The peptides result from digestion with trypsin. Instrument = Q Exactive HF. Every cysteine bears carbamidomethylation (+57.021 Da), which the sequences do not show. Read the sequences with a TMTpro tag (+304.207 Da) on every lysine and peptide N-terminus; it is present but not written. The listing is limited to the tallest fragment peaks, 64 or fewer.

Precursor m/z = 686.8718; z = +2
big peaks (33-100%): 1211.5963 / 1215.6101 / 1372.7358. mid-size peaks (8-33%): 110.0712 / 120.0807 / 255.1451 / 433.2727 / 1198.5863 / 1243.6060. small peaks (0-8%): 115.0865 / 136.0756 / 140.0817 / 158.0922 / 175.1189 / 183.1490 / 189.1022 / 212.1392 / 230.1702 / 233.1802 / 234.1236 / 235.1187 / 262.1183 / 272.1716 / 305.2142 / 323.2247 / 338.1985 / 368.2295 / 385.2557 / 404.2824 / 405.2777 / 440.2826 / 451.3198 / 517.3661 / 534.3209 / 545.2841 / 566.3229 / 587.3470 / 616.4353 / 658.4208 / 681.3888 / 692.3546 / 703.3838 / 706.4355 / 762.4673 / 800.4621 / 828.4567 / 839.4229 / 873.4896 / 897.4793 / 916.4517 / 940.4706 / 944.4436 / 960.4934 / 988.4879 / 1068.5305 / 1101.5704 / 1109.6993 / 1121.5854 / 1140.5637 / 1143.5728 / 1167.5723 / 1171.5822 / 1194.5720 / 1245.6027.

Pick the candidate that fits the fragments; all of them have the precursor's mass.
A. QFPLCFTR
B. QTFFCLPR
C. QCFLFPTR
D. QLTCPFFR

It's B: QTFFCLPR.

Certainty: 99%
Peak annotations:
175.1189: y1
272.1716: y2
385.2557: y3
545.2841: y4
692.3546: y5
839.4229: y6
940.4706: y7
433.2727: b1
534.3209: b2
681.3888: b3
828.4567: b4
988.4879: b5
1101.5704: b6
158.0922: y1-NH3
255.1451: y2-NH3
368.2295: y3-NH3
405.2777: a1
800.4621: a4
960.4934: a5
1372.7358: p
120.0807: imm(F)
305.2142: cleaved tag